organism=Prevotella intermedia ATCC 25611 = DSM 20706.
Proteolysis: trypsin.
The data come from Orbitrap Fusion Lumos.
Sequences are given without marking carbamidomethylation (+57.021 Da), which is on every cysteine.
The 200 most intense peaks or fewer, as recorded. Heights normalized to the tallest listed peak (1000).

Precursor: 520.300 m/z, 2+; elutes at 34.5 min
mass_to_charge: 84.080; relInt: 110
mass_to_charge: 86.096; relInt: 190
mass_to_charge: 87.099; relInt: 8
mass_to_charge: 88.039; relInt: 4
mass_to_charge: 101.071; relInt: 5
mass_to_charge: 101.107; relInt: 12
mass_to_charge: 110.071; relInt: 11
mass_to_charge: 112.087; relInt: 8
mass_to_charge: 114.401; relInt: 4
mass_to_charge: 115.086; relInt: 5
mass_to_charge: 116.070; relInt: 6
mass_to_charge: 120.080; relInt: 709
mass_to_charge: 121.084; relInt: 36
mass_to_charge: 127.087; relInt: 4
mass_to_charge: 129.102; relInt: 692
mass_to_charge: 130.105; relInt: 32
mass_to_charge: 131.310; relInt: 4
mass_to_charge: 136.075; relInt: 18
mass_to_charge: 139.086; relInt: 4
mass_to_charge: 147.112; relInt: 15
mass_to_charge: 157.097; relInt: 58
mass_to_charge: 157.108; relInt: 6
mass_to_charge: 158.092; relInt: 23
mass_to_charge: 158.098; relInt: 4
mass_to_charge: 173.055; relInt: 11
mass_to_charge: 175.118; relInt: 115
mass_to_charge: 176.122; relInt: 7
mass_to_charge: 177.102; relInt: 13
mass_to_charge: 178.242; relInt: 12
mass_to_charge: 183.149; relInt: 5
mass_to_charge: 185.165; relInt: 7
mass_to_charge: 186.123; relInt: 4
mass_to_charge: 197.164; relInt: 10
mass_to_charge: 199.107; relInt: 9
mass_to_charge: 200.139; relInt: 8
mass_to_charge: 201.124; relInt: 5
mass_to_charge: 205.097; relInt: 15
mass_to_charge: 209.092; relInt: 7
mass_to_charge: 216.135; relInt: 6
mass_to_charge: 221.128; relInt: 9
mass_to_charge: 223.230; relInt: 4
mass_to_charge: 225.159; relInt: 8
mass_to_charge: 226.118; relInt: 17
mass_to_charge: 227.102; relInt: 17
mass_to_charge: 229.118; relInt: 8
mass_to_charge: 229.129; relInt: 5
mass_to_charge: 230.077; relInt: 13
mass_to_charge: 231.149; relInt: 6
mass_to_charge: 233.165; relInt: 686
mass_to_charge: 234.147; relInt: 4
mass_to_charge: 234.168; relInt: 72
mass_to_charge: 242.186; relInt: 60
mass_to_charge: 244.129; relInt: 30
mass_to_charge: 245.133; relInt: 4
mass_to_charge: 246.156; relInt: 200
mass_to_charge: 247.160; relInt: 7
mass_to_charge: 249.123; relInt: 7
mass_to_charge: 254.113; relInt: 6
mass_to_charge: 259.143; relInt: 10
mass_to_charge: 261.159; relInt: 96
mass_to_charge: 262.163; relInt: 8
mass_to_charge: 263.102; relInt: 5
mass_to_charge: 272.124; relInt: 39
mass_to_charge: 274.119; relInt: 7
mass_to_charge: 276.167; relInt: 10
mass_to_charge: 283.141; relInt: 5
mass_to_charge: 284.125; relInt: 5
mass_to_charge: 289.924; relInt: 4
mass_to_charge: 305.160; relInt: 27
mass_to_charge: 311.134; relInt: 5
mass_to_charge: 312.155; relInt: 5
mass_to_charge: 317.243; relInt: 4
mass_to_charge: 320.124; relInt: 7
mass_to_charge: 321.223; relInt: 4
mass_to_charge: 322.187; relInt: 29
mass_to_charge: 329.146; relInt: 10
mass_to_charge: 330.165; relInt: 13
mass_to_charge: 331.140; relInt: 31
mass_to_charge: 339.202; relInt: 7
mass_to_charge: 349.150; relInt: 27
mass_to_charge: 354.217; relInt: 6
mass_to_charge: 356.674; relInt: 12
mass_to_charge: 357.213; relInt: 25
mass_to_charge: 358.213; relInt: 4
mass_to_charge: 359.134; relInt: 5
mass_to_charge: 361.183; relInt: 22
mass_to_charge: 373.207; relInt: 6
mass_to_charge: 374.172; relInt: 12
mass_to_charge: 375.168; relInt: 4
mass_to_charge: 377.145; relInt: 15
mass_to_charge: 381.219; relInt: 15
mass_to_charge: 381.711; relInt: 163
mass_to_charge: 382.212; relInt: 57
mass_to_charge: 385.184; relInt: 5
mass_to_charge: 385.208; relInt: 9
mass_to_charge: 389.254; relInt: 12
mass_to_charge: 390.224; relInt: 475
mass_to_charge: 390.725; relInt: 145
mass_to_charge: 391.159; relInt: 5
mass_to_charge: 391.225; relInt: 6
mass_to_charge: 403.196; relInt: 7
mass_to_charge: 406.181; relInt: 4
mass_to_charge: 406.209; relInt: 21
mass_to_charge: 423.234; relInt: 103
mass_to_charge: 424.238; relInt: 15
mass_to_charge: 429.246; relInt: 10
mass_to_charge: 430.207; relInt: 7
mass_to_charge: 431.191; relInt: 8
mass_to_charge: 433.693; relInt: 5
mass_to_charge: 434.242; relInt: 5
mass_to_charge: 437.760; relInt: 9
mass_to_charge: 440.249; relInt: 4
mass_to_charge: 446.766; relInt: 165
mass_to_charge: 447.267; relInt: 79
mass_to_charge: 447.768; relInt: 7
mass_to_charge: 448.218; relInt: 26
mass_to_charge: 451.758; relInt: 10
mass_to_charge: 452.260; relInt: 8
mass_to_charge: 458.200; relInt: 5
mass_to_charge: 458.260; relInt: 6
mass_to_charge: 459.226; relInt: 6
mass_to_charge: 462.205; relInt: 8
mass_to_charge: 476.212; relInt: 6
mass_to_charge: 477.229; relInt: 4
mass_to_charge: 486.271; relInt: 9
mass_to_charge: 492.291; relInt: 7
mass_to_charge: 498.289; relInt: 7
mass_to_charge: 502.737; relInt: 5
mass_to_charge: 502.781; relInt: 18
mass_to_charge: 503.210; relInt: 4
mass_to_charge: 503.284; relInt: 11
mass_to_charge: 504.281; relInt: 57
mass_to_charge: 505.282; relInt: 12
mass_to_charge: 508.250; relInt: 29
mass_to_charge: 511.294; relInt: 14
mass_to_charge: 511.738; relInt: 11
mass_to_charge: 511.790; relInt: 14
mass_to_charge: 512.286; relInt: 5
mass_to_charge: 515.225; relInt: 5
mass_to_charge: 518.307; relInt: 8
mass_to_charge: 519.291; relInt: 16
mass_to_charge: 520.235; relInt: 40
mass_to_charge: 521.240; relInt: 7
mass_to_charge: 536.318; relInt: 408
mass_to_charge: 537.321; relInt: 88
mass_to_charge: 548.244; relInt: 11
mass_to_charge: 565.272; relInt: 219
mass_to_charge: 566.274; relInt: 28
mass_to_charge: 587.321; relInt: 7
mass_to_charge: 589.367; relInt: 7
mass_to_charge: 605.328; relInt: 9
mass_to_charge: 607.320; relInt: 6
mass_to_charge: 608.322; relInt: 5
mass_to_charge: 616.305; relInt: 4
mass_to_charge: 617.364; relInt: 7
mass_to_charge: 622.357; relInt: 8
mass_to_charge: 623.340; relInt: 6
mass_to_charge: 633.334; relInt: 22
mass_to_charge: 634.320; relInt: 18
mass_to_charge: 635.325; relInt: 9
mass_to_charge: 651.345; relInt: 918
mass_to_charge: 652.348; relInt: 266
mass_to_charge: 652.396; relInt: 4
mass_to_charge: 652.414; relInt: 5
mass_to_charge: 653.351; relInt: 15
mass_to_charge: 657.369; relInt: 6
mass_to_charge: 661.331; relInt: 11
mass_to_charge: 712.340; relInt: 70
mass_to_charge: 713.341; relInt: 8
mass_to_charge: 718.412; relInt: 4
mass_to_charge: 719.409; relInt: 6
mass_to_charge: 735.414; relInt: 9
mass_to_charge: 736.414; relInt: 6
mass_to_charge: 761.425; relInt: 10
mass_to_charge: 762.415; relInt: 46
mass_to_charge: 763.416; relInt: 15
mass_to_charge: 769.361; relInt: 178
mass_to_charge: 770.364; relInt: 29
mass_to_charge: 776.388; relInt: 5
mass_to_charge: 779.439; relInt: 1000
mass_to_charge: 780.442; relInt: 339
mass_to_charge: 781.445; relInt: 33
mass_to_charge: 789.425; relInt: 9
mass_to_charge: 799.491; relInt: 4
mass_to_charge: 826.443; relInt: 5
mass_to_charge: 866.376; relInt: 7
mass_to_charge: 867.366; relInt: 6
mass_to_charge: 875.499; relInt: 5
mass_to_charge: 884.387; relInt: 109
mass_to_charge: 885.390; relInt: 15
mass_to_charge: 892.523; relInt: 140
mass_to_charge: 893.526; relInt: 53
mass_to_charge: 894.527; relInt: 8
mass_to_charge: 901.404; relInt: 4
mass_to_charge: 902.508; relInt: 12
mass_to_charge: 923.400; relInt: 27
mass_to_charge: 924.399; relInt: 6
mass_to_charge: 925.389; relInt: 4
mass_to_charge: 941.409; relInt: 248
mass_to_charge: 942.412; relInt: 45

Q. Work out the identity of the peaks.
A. y1 at 175.118, y2 at 322.187, y3 at 423.234, y4 at 536.318, y5 at 651.345, y6 at 779.439, y6^2 at 390.224, y7 at 892.523, y7^2 at 446.766, b2 at 261.159, b3 at 389.254, b4 at 504.281, b5 at 617.364, b6 at 718.412, y1-18 at 157.108, y1-17 at 158.092, y2-17 at 305.160, y3-17 at 406.209, y4-18 at 518.307, y5-18 at 633.334, y5-17 at 634.320, y6-18 at 761.425, y6-17 at 762.415, y6-18^2 at 381.219, y6-17^2 at 381.711, y7-17 at 875.499, y7-18^2 at 437.760, b4-18 at 486.271, b4-17^2 at 244.129, a2 at 233.165, a5 at 589.367, precursor-18^2 at 511.294, int. DL-28 at 201.124, int. TF-28 at 221.128, int. DL at 229.118, int. LK at 242.186, int. TF at 249.123, int. DLT-18 at 312.155, int. DLT at 330.165, int. LKD at 357.213, int. KDLT at 458.260, immonium K-17 at 84.080, immonium L/I at 86.096, immonium D at 88.039, immonium K at 101.107, immonium R-17 at 112.087, immonium F at 120.080, immonium L/I+i at 87.099, immonium F+i at 121.084, y1+i at 176.122, a2+i at 234.168, b2+i at 262.163, int. LKD+i at 358.213, y6-17^2+i at 382.212, y6^2+i at 390.725, y6^2+2i at 391.225, y3+i at 424.238, y7^2+i at 447.267, y7^2+2i at 447.768, b4+i at 505.282, y4+i at 537.321, y5-17+i at 635.325, y5+i at 652.348, y5+2i at 653.351, y6-17+i at 763.416, y6+i at 780.442, y6+2i at 781.445, y7+i at 893.526, y7+2i at 894.527

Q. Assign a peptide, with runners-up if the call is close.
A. FLKDLTFR
Est. probability: 0.99
Also possible: nothing close
Likely also present: VGDGFGFDAR (2+), giving b2 at 157.097, y2 at 246.156, b3 at 272.124, b4 at 329.146, y3 at 361.183, b5 at 476.212, y4 at 508.250, y5 at 565.272, y6 at 712.340, y7 at 769.361, y8 at 884.387, y9 at 941.409